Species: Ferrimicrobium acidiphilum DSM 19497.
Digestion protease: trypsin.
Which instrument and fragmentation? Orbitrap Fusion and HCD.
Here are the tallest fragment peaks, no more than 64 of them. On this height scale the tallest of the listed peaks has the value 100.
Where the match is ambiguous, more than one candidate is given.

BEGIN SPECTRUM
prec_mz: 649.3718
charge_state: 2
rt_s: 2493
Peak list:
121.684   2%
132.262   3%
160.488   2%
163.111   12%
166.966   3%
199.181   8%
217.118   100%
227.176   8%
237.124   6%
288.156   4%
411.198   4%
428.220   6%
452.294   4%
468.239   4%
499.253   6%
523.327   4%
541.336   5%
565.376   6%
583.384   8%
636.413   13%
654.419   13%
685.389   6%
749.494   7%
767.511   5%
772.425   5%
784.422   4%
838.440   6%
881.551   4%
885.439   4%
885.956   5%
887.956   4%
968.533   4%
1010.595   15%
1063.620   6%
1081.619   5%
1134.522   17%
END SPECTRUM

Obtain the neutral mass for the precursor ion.
By the relation M = (m/z − 1.00728) × 2, M is 1296.729 Da.

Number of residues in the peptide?
A total of 13 residues.

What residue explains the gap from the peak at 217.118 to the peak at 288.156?
The spacing of 71.038 matches alanine (A), whose residue mass is 71.037.

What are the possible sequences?
LLATLAALNEAPT
Match confidence: 0.99

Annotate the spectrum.
217.118 y2, 288.156 y3, 227.176 b2, 583.384 b6, 654.419 b7, 767.511 b8, 881.551 b9, 1010.595 b10, 1081.619 b11, 565.376 b6-H2O, 636.413 b7-H2O, 749.494 b8-H2O, 1063.620 b11-H2O, 199.181 a2